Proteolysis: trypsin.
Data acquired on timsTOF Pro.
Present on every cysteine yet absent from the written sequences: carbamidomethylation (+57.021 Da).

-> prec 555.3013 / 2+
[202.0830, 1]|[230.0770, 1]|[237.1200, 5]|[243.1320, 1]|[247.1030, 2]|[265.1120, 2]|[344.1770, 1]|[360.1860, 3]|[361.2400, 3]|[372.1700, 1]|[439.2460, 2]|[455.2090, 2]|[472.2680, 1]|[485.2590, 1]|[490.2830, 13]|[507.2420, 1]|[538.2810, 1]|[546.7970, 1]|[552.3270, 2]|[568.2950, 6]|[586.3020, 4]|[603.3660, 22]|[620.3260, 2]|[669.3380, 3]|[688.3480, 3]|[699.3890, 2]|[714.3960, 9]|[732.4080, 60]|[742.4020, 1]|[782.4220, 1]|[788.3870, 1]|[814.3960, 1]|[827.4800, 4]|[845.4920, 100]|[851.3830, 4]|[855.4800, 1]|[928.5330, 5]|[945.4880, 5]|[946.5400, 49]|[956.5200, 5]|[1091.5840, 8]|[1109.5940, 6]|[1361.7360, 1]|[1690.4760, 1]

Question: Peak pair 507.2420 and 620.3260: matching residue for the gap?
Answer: The gap equals 113.0840 and corresponds to leucine or isoleucine (L/I), which has a residue mass of 113.0841.

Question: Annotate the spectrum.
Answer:
- 361.24: y3 +TLK
- 490.28: y4 +E
- 603.37: y5 +L
- 732.41: y6 +E
- 845.49: y7 +I
- 946.54: y8 +T
- 507.24: b4
- 620.33: b5 +L
- 472.27: y4-H2O
- 714.40: y6-H2O
- 827.48: y7-H2O
- 928.53: y8-H2O
- 247.10: b2-H2O
- 360.19: b3-H2O
- 945.49: b8-H2O
- 237.12: a2
- 1109.59: p
- 243.13: int. IE
- 344.18: int. TIE
- 485.26: int. IELE

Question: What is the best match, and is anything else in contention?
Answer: YTIELETLK
Posterior probability: 99%

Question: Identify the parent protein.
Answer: KOW domain-containing protein (PDIGIT_LOCUS8502, A0A9W4XS05), residues 84 to 92.